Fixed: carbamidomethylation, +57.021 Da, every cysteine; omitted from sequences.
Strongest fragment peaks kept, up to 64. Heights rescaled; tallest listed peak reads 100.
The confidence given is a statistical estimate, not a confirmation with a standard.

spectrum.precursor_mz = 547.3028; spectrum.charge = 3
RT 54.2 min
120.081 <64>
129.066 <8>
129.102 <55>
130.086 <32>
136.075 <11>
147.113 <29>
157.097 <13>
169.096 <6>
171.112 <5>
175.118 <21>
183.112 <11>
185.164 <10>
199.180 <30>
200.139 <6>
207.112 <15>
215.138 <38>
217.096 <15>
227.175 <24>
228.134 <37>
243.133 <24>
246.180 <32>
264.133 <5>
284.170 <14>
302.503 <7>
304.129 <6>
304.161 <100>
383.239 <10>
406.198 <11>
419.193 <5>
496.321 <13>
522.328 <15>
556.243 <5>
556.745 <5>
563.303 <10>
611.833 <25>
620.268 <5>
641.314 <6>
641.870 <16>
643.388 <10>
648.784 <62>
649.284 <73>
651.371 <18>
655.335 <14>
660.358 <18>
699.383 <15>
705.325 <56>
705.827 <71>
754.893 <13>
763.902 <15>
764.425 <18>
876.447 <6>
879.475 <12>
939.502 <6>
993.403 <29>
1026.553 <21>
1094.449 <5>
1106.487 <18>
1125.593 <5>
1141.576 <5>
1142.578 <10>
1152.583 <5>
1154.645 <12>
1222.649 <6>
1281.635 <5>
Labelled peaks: 120.081 is imm(F); 129.102 is y1-H2O; 215.138 is a2; 246.180 is y2; 130.086 is y1-NH3; 147.113 is y1; 243.133 is b2; 1026.553 is y8; 651.371 is y5; 641.870 is y10++; 763.902 is y12++; 699.383 is y11++; 522.328 is y4; 754.893 is y12-H2O++; 879.475 is y7; 1154.645 is y9; 406.198 is int. IEY; 136.075 is imm(Y); 641.314 is b10++; 876.447 is b7; 1281.635 is b10
Ranked matches:
1) LEDKKFDIEYIVK, 0.99
PTMs: none
Chemical formula: C77H122N16O23
Monoisotopic mass: 1638.8869 Da
Precursor mass error: -0.2 ppm
Backbone bonds with an ion: 12 of 12
Neutral mass: 1638.887 Da
Residues the ladder does not order: none
Further peaks fit a co-eluting peptide: FSSPPPNAAEFVIHK (3+, m/z 547.62): 284.170 is y2; 419.193 is b4; 496.321 is y4; 643.388 is y5; 1222.649 is y11

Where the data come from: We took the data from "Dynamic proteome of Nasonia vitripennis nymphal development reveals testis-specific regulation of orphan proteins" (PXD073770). This one is from Nasonia vitripennis. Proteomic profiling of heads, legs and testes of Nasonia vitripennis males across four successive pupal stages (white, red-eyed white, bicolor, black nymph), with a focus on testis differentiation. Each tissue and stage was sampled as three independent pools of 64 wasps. Tissues crushed in liquid nitrogen, lysed in PBS with 0.1% SDS and protease inhibitors; 15 µg short-run SDS-PAGE, single band in-gel reduced, alkylated, trypsin-digested; label-free nanoLC-MS/MS on Q Exactive HF. Proteolytic enzyme: trypsin. Data were collected on Q Exactive HF.